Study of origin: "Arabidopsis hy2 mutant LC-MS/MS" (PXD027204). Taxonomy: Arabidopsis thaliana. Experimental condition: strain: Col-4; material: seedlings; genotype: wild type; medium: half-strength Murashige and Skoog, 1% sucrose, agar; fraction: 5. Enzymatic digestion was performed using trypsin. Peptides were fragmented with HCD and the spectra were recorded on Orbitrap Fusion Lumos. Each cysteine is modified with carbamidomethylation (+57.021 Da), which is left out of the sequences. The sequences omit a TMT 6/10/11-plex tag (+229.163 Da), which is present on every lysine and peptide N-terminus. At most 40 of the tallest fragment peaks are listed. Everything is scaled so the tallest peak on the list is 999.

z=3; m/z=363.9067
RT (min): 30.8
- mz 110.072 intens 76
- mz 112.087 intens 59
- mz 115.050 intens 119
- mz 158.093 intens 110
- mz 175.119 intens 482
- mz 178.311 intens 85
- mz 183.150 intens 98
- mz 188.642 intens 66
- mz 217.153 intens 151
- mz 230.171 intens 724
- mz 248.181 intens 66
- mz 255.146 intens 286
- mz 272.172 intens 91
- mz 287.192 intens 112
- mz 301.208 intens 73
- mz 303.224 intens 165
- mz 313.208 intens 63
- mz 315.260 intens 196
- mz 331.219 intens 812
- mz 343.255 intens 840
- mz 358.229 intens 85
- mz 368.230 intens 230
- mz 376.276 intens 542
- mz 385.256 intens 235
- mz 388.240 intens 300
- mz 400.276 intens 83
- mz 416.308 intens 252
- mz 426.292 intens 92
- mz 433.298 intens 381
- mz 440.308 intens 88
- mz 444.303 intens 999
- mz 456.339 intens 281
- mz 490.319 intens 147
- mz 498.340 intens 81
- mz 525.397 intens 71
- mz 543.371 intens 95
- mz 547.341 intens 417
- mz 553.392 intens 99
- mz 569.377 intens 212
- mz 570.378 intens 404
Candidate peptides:
1. TLVGGGK (near certain)
Modified residues: only the fixed ones; Calculated monoisotopic mass: 1088.6959 Da; Precursor mass error: +2.1 ppm; Share of listed intensity explained: 52%; Bond coverage: 6 of 6; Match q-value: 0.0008
Fragment matches: 115.050 (int GG); 188.642 (y1(2+)); 217.153 (y2(2+)); 230.171 (whole tag); 303.224 (a1); 331.219 (b1); 358.229 (precursor-NH3(3+)); 376.276 (y1); 416.308 (a2); 426.292 (b2-H2O); 433.298 (y2); 444.303 (b2); 490.319 (y3); 543.371 (b3); 547.341 (y4)